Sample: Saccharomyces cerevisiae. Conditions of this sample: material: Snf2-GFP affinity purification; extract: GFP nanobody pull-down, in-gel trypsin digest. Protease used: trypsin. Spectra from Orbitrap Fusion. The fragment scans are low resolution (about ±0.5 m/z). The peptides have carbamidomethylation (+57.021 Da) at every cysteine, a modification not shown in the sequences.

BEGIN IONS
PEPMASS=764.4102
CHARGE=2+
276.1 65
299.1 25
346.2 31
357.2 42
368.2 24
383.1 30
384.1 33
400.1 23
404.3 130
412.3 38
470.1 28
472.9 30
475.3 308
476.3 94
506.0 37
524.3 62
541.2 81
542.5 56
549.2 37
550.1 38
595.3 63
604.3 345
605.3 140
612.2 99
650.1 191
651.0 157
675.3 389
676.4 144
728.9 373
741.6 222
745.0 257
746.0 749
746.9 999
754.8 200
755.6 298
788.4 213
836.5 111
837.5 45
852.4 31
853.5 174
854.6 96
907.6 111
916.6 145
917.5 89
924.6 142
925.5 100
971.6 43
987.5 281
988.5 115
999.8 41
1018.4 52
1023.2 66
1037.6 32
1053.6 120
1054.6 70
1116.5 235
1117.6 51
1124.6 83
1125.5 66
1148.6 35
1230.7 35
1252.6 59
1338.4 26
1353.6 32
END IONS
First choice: no reliable match
Observed mass: 1526.806 Da